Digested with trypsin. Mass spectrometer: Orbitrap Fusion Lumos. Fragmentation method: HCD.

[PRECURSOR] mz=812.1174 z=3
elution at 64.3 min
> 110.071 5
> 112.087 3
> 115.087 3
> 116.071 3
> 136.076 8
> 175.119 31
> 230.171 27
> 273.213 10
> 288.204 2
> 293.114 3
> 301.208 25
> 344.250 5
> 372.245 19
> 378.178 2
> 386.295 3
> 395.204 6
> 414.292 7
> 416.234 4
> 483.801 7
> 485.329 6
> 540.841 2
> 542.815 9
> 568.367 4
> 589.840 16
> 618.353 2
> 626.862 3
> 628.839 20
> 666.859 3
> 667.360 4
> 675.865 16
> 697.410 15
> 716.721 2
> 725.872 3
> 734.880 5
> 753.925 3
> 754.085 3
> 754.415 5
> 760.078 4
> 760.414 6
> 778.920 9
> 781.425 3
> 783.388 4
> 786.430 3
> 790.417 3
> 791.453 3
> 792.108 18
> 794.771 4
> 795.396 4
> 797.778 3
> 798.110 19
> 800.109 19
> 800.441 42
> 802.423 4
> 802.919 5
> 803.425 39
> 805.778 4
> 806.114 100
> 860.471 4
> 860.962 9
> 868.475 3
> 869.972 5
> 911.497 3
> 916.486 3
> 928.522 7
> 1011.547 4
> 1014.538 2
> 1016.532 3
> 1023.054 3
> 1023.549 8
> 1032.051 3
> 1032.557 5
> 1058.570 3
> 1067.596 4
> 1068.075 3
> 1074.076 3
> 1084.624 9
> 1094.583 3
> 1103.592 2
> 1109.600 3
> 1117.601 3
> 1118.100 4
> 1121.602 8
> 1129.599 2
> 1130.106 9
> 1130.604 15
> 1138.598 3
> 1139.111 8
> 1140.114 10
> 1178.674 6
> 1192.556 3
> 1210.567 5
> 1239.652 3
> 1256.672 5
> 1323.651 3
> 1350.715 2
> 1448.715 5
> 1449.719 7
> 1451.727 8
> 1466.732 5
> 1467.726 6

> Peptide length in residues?
A total of 20 residues.

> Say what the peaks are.
112.09  R-NH3 immonium
175.12  y1
230.17  cleaved tag
273.21  a1
288.20  y2
301.21  b1
344.25  a2
372.25  b2
483.80  b7(2+)
542.82  y9(2+)
568.37  b4
589.84  b9(2+)
618.35  b10(2+)
628.84  y11(2+)
666.86  b11-H2O(2+)
667.36  b11-H2O(2+) M+1
675.87  b11(2+)
697.41  b5
725.87  y13-H2O(2+)
734.88  y13(2+)
802.42  b13-H2O(2+)
802.92  b13-NH3(2+)
806.11  precursor-H2O(3+)
860.47  y15-H2O(2+)
860.96  y15-NH3(2+)
911.50  y8-NH3
916.49  b15-NH3(2+)
928.52  y8
1023.05  y18-H2O(2+)
1023.55  y18-NH3(2+)
1032.05  y18(2+)
1032.56  y18(2+) M+1
1058.57  y19-H2O(2+)
1074.08  b18(2+)
1084.62  y9
1121.60  b19-H2O(2+)
1178.67  b9
1239.65  y11-NH3
1256.67  y11
1350.72  b11
1451.73  y13-NH3

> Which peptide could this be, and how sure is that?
{"[TMT6plex]-AAPVELRPDGDRDQVQAVIR": 0.99}

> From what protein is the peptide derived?
Phycobilisome rod linker polypeptide (Synpcc7942_1050, Q31PD9), residues 18 to 37; the same sequence is also encoded elsewhere (other genes: 1).

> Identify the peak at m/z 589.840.
m/z 589.840: b9(2+), the first 9 residues (AAPVELRPD), charge 2+.

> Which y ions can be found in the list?
y1, y2, y8, y9, y11, y13 and y18.